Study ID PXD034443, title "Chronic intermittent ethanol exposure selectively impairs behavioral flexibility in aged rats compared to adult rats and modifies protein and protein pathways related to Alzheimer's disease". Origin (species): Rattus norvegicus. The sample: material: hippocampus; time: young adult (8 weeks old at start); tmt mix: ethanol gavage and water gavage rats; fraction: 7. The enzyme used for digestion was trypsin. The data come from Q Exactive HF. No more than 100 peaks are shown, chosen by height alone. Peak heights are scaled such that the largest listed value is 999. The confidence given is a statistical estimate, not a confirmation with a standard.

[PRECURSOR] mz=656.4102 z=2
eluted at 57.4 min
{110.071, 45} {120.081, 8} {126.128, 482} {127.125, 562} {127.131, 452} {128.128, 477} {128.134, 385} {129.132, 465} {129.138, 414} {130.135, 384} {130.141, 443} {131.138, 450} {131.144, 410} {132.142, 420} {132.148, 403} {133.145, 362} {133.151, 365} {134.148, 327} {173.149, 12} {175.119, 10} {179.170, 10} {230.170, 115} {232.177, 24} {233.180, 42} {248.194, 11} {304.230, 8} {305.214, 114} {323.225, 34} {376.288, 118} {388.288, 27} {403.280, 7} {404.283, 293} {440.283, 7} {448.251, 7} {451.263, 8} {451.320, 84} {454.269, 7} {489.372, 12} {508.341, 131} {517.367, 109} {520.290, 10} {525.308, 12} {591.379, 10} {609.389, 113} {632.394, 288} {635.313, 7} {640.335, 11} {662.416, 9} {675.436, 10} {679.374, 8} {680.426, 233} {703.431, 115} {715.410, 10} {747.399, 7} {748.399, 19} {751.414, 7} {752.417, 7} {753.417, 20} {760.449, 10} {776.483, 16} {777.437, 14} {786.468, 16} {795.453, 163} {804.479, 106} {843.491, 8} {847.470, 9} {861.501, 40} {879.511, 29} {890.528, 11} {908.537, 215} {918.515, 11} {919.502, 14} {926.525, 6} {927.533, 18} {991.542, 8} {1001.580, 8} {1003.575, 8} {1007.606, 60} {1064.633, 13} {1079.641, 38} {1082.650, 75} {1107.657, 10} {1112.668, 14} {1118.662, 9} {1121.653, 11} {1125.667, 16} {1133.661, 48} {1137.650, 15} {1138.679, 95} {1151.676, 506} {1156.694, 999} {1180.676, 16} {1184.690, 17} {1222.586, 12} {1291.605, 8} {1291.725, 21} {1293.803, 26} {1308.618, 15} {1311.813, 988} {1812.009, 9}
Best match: (+304.21)-VIDATGK(+304.21)
Confidence: confident
Alternatives: n/a
Elemental formula: C46[13C]14H104N10[15N]4O17
Precursor error: +0.3 ppm
Matched intensity: 79%
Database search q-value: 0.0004
Organism: Rattus norvegicus
Measured neutral mass: 1310.806 Da
Annotation:
ion	m/z
y1 +K(+304.21)	451.320
y2 +G	508.341
y3 +T	609.389
y4 +A	680.426
y5 +D	795.453
y6 +I	908.537
b1 +(+304.21)-V	404.283
b2 +I	517.367
b3 +D	632.394
b4 +A	703.431
b5 +T	804.479
b6 +G	861.501
y3-18	591.379
y4-18	662.416
y5-18	777.437
y6-18	890.528
b5-18	786.468
b6-18	843.491
a1	376.288
a2	489.372
a4	675.436
a5	776.483
p	1311.813
intact tag	305.214
tag reporter	126.128
tag reporter	127.125
tag reporter	127.131
tag reporter	128.128
tag reporter	128.134
tag reporter	129.132
tag reporter	129.138
tag reporter	130.135
tag reporter	130.141
tag reporter	131.138
tag reporter	131.144
tag reporter	132.142
tag reporter	132.148
tag reporter	133.145
tag reporter	133.151
tag reporter	134.148